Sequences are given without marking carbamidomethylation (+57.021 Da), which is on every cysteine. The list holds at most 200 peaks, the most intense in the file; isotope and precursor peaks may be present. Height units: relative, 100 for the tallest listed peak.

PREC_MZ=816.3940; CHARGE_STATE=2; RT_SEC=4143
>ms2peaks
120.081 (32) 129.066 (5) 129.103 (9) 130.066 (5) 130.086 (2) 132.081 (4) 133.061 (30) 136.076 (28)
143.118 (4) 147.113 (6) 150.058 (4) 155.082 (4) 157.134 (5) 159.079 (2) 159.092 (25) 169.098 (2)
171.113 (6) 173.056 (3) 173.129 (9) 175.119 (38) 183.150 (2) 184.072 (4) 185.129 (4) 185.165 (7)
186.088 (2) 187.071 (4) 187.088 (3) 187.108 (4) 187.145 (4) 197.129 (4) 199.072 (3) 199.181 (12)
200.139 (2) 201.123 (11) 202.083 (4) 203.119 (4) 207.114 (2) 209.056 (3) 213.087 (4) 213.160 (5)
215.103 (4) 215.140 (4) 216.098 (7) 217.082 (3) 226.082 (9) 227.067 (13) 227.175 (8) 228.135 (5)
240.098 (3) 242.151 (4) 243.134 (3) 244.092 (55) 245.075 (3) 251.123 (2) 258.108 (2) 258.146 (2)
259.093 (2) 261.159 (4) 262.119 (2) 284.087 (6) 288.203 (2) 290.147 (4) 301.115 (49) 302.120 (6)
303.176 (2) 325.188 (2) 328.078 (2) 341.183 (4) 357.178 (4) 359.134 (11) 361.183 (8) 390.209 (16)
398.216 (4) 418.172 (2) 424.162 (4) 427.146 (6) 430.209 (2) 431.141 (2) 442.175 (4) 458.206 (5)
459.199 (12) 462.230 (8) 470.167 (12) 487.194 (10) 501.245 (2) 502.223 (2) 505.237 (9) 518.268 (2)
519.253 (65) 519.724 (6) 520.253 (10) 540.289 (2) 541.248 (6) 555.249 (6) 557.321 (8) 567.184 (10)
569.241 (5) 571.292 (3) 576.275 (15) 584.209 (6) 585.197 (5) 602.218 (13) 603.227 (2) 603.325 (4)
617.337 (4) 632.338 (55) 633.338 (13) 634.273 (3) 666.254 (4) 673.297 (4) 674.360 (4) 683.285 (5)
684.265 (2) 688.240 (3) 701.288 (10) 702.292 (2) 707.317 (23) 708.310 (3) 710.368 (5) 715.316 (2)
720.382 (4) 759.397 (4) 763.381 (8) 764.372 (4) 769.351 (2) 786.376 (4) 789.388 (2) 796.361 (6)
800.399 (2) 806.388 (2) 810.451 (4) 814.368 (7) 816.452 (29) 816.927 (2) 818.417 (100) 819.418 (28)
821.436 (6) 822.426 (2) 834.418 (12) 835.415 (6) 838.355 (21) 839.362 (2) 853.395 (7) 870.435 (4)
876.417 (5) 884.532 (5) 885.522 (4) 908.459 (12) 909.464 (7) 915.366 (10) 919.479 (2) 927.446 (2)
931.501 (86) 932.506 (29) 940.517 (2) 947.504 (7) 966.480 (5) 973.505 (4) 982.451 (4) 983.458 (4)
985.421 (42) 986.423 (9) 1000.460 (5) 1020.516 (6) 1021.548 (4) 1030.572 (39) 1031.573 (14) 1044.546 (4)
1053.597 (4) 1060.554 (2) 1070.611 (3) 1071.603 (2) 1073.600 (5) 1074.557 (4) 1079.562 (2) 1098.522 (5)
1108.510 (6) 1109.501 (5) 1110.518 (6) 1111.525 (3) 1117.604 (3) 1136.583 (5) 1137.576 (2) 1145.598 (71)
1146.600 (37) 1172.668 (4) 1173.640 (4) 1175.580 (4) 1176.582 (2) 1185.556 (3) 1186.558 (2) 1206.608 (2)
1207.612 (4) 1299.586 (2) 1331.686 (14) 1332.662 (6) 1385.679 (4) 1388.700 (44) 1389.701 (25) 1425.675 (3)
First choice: DQGWDVLWLGTADR
How sure: near certain
Next best: none close
Mods: none; Elemental formula: C73H106N20O23; Intensity explained: 56%; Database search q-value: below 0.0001; Observed mass: 1630.773 Da
Peak assignments: 175.12: y1 +R | 290.15: y2 +D | 361.18: y3 +A | 462.23: y4 +T | 519.25: y5 +G | 632.34: y6 +L | 818.42: y7 +W | 931.50: y8 +L | 1030.57: y9 +V | 1145.60: y10 +D | 1331.69: y11 +W | 1388.70: y12 +G | 244.09: b2 +DQ | 301.12: b3 +G | 487.19: b4 +W | 602.22: b5 +D | 701.29: b6 +V | 814.37: b7 +L | 1000.46: b8 +W | 501.25: y5-H2O | 502.22: y5-NH3 | 800.40: y7-H2O | 226.08: b2-H2O | 227.07: b2-NH3 | 284.09: b3-NH3 | 470.17: b4-NH3 | 584.21: b5-H2O | 585.20: b5-NH3 | 683.29: b6-H2O | 684.27: b6-NH3 | 796.36: b7-H2O | 982.45: b8-H2O | 216.10: a2 | 459.20: a4 | 673.30: a6 | 786.38: a7 | 143.12: int LG-CO | 159.08: int GT | 171.11: int LG | 185.17: int VL-CO | 186.09: int QG | 187.07: int AD | 187.11: int DV-CO | 213.16: int VL | 215.10: int DV | 359.13: int GWD | 458.21: int GWDV | 159.09: W immonium | 302.12: b3 isotope | 520.25: y5 isotope | 603.23: b5 isotope | 633.34: y6 isotope | 702.29: b6 isotope | 819.42: y7 isotope | 932.51: y8 isotope | 983.46: b8-H2O isotope | 1031.57: y9 isotope | 1146.60: y10 isotope | 1389.70: y12 isotope
Probably co-isolated: TPYLSGQEYSIADISTYPWVR (3+), giving 557.32: y4 | 720.38: y5 | 821.44: y6 | 876.42: b8 | 908.46: y7 | 1021.55: y8 | 1136.58: y9 | 1207.61: y10

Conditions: Species sampled: Photorhabdus laumondii. Digestion: trypsin. The mass spectrometer was Q Exactive.